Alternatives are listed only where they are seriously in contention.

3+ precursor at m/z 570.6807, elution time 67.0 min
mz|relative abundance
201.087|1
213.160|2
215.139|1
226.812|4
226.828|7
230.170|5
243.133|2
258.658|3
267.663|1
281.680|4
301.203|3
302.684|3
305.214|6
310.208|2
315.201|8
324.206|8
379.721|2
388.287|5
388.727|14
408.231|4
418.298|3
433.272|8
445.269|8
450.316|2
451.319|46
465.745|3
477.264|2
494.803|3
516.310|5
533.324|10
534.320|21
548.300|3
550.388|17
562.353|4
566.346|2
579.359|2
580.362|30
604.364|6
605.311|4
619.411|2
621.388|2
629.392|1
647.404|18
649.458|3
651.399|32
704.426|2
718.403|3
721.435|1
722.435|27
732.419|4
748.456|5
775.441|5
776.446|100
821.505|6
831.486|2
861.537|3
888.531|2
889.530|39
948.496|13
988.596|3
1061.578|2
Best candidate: (+304.21)-QTLEIVAAEK(+304.21)
Probability: 0.99
Theoretical neutral mass: 1709.0220 Da; Precursor error: -1.0 ppm; Intensity explained: 68%; Bond coverage: 9 of 9; From protein: Uncharacterized protein (Bd1399, Q6MN62); Organism: Bdellovibrio bacteriovorus
Annotated peaks: b4 at 776.446, y1 at 451.319, b5 at 889.530, y3 at 651.399, y2 at 580.362, y4 at 722.435, b2 at 534.320, b3 at 647.404, b1 at 433.272, cleaved tag at 305.214, y5 at 821.505, b2-H2O at 516.310, a4 at 748.456, y2-H2O at 562.353, y2-H2O(2+) at 281.680, b6 at 988.596, a5 at 861.537, y4-H2O at 704.426, a3 at 619.411, int. IV at 213.160, int. LE at 243.133, int. TL at 215.139, b3-H2O at 629.392, int. AE at 201.087

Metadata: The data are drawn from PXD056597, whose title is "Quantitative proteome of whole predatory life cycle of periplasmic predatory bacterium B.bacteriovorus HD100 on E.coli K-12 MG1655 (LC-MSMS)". The biological material was derived from Bdellovibrio bacteriovorus HD100. Sample details: strain: HD100 and K-12 MG1655; material: cell pellet; genotype: wild type; medium: Ca/HEPES buffer. The protein sample was treated with trypsin for digestion. Instrument for these spectra: Orbitrap Fusion Lumos.